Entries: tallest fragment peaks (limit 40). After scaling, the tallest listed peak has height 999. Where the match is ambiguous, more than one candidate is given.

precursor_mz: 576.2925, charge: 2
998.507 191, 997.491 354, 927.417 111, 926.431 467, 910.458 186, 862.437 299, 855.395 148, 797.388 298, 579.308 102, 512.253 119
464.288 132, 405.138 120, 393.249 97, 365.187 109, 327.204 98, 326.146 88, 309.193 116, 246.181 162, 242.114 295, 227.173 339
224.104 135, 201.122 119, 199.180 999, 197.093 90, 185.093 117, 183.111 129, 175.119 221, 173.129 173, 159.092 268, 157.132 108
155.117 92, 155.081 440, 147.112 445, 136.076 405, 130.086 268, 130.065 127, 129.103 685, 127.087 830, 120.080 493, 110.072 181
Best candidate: GPSIW(diox)DAFVK (90%)
Precursor error: +4.0 ppm
Intensity explained: 58%
Order not fixed by the main ion series: G1-P2
Ions assigned: 120.080 -> imm(F), 127.087 -> a2, 129.103 -> y1-H2O, 130.086 -> y1-NH3, 147.112 -> y1, 155.081 -> b2, 159.092 -> imm(W), 173.129 -> int SI-CO, 183.111 -> int SI-H2O, 185.093 -> int PS, 201.122 -> int SI, 224.104 -> b3-H2O, 242.114 -> b3, 246.181 -> y2, 393.249 -> y3, 405.138 -> int W(diox)DA, 464.288 -> y4, 579.308 -> y5, 797.388 -> y6, 910.458 -> y7, 997.491 -> y8

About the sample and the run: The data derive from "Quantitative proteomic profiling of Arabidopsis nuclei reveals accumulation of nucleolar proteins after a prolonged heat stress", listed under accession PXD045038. Sample species: Arabidopsis thaliana. Proteins were cut into peptides with trypsin. Mass spectrometer: Q Exactive Plus.